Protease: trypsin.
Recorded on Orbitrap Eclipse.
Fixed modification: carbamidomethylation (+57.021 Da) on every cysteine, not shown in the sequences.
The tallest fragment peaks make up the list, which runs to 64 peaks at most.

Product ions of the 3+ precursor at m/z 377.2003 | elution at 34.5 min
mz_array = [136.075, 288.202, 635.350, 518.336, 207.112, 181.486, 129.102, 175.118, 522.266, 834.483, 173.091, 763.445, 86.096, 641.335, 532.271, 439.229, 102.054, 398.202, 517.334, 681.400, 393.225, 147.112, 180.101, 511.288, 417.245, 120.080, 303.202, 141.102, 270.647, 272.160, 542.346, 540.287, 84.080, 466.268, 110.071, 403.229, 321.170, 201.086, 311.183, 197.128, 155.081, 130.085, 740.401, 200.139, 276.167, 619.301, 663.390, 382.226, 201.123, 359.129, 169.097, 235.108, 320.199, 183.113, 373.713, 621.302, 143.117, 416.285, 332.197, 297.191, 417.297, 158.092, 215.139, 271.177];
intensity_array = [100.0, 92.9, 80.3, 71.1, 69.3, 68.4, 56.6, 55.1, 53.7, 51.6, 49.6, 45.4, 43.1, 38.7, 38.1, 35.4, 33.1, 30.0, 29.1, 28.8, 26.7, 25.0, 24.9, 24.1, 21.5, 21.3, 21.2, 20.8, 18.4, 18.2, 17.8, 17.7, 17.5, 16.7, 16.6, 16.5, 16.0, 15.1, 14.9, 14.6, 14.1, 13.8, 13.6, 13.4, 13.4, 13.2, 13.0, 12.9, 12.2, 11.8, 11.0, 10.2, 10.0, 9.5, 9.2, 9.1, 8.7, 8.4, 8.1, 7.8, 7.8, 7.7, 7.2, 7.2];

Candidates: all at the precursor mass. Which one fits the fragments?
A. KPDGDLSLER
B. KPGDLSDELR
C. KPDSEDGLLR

Chosen: B (KPGDLSDELR). The counts of b and y ions that match are 3 for A, 7 for B and 2 for C.

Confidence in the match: firm
Fragment annotation:
84.080,imm(K-NH3)
86.096,imm(L/I)
102.054,imm(E)
158.092,y1-NH3
175.118,y1
271.177,y2-NH3
288.202,y2
398.202,b4
417.245,y3
511.288,b5
532.271,y4
619.301,y5
Another precursor seems to contribute: AEPAKIEAFR, 3+, precursor 377.88. Ions: b2 201.086, y3 393.225, y4 522.266, y5 635.350, y6 763.445, y7 834.483